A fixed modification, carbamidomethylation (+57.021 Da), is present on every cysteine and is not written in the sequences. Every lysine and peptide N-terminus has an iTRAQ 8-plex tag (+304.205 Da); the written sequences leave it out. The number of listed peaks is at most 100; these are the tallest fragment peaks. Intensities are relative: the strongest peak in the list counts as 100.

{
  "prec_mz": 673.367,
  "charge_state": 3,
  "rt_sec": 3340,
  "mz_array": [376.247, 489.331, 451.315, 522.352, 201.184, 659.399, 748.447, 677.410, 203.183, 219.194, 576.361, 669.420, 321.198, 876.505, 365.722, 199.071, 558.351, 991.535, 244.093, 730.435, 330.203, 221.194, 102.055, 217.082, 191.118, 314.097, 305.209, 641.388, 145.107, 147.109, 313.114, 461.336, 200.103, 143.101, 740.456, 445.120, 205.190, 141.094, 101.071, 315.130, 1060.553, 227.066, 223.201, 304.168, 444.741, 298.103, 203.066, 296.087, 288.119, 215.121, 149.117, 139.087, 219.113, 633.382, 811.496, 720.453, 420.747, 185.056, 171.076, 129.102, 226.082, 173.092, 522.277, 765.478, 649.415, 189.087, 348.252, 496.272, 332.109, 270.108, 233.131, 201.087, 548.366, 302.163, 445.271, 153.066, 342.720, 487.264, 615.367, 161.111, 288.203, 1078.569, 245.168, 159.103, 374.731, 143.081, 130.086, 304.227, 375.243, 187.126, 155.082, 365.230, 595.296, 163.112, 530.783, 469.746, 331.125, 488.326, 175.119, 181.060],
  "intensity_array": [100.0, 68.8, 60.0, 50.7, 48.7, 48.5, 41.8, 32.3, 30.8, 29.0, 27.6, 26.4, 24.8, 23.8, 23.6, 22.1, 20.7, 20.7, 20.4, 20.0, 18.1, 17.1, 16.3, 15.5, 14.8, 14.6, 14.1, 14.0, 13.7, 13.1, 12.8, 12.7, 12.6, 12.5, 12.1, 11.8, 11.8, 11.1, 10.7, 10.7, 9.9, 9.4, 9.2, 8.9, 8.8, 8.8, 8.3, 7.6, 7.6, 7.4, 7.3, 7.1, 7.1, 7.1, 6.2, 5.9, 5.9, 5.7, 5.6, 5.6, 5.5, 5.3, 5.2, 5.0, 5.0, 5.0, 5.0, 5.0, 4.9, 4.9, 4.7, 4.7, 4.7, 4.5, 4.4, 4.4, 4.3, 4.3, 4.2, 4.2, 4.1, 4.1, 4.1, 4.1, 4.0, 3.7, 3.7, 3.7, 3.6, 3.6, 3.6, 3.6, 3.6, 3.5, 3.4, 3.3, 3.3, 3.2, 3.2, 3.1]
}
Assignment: ALSTAQDSEAAFAK
Match confidence: fairly high, 90%
Mods: only the fixed ones
Formula: C74[13C]14H144N22[15N]2O29
Intensity explained: 63%
Cleavages seen: 13 of 13
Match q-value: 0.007
Precursor neutral mass: 2017.079 Da
What each peak is: imm Q 101.071; imm E 102.055; internal AA 143.081; internal TA-H2O 155.082; internal ST-H2O 171.076; internal TA 173.092; internal DS-H2O 185.056; internal ST 189.087; internal AF-CO 191.118; internal SE-H2O 199.071; internal AQ 200.103; internal EA 201.087; internal DS 203.066; internal SE 217.082; internal AF 219.113; internal QD 244.093; internal SEA-H2O 270.108; internal SEA 288.119; intact tag 305.209; internal QDS-H2O 313.114; internal DSE-H2O 314.097; internal AQD 315.130; internal QDS 331.125; internal DSE 332.109; a1 348.252; b1 376.247; y1 451.315; a2 461.336; b2 489.331; y2 522.352; a3 548.366; b3-H2O 558.351; b3 576.361; a4 649.415; b4-H2O 659.399; y3 669.420; b4 677.410; a5 720.453; b5-H2O 730.435; y4 740.456; b5 748.447; y5 811.496; b6 876.505; b7 991.535; b8-H2O 1060.553; b8 1078.569

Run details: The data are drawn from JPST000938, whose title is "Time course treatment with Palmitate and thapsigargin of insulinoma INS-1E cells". Material from Rattus rattus was analysed. Sample conditions: material: INS-1E insulinoma cells; strain: INS-1E. Digestion protease: trypsin. Instrument: LTQ Orbitrap Velos, HCD.